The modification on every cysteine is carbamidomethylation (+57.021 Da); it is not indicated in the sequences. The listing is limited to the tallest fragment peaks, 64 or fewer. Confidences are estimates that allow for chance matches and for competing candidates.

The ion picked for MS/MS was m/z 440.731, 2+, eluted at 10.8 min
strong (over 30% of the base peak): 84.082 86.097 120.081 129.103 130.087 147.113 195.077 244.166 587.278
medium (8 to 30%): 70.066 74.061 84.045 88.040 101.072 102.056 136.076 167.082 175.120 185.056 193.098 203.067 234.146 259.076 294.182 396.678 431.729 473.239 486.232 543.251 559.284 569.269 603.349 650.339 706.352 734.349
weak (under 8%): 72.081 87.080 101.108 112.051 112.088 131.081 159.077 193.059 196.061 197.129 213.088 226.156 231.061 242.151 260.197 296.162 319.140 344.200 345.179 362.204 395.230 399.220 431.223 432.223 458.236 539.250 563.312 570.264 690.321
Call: REAETFK (fairly high)
Modifications: none
Elemental formula: C38H61N11O13
Matched intensity: 58%
Cleavages seen: 3 of 6
Source protein: DnaJ homolog subfamily C member 7 (DNAJC7, Q99615)
Organism: Homo sapiens
Measured neutral mass: 879.447 Da
Order taken from the database: R1-E4
Ion assignments: {"y1 +K": 147.11, "y2 +F": 294.18, "y3 +T": 395.23, "b4": 486.23, "b5 +T": 587.28, "b6 +F": 734.35, "y1-H2O": 129.10, "y1-NH3": 130.09, "b5-H2O": 569.27, "a4": 458.24, "a5": 559.28, "a6": 706.35, "parent-H2O^2": 431.73, "imm. T": 74.06, "imm. E-H2O": 84.05, "imm. K-NH3": 84.08, "imm. K": 101.11, "imm. E": 102.06, "imm. R-NH3": 112.09, "imm. F": 120.08}

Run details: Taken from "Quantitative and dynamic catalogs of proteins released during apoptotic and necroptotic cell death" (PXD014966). The sample under study is from Homo sapiens. The sample: time: 1 h; method: label-free. enzyme=trypsin. The fragments were produced by HCD.